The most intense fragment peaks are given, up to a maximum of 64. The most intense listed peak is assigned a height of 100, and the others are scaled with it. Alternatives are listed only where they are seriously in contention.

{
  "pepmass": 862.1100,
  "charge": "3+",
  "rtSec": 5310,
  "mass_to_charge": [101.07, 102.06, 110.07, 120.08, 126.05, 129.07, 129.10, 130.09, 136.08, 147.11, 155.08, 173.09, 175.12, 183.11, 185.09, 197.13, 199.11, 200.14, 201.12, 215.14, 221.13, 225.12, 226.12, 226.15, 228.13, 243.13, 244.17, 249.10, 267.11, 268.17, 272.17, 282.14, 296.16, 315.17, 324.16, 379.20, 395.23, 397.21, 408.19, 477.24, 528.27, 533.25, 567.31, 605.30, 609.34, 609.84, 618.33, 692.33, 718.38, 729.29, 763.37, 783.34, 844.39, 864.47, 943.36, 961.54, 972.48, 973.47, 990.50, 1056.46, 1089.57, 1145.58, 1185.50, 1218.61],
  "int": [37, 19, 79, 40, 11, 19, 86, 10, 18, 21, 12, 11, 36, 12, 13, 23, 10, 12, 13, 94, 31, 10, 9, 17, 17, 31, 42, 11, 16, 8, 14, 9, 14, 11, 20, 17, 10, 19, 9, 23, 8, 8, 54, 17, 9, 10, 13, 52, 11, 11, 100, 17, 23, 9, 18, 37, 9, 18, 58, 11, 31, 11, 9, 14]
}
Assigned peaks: 175.12 is y1+, 477.24 is y4+, 605.30 is y5+, 692.33 is y6+, 763.37 is y7+, 990.50 is y9+, 1089.57 is y10+, 1218.61 is y11+, 243.13 is b2+, 972.48 is y9-H2O+, 973.47 is y9-NH3+, 225.12 is b2-H2O+, 296.16 is b3-H2O+, 397.21 is b4-H2O+, 609.34 is b11-H2O++, 102.06 is a1+, 215.14 is a2+, 155.08 is int AT-H2O, 173.09 is int AT, 183.11 is int LS-H2O, 200.14 is int VQ-CO, 201.12 is int LS, 228.13 is int VQ, 315.17 is int LSN, 101.07 is imm(Q), 110.07 is imm(H), 609.84 is b11-H2O++ 13C
Interpretation: EIATLKQHLSNMEVQVASQSSQR
ID confidence: fairly confident
PTMs: none | Elemental formula: C107H182N34O38S | Monoisotopic mass: 2583.3075 Da | Precursor error: +0.3 ppm | Intensity explained: 52% | Backbone bonds with an ion: 9 of 22 | Taxon: Homo sapiens | Precursor neutral mass: 2583.308 Da

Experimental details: In terms of species, the sample is from Homo sapiens. Sample conditions: material: peripheral blood mononuclear cells; treatment: inflammatory stimulation; extract: nuclear proteins; method: Q Exactive LC-MS/MS. Peptides were produced with trypsin as the protease. Peptides were fragmented with HCD.